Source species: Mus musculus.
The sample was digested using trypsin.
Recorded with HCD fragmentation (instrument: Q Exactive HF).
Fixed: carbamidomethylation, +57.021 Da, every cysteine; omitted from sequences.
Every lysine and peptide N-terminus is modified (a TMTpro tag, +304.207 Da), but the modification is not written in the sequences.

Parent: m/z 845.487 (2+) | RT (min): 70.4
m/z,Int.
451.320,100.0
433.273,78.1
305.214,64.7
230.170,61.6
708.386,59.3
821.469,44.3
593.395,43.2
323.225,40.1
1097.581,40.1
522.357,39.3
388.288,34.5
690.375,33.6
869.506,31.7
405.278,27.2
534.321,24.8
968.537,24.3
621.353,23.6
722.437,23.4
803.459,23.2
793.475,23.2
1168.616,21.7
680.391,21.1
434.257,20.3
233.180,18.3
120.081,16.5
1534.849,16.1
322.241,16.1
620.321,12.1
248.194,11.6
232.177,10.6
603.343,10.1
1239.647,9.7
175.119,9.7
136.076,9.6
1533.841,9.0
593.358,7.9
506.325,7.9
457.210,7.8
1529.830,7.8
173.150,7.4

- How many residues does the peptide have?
  The peptide is 10 residues long.

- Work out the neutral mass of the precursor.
  Neutral mass: 1688.959 Da; formula: (m/z − 1.00728) × 2.

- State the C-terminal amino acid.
  That is lysine (K).

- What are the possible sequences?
  QTSSIFEAAK 0.99

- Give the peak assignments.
  451.320 y1, 522.357 y2, 593.395 y3, 722.437 y4, 869.506 y5, 433.273 b1, 534.321 b2, 621.353 b3, 708.386 b4, 821.469 b5, 968.537 b6, 1097.581 b7, 1168.616 b8, 1239.647 b9, 603.343 b3-H2O, 690.375 b4-H2O, 803.459 b5-H2O, 405.278 a1, 506.325 a2, 593.358 a3, 680.391 a4, 793.475 a5, 120.081 immonium F, 305.214 tag ion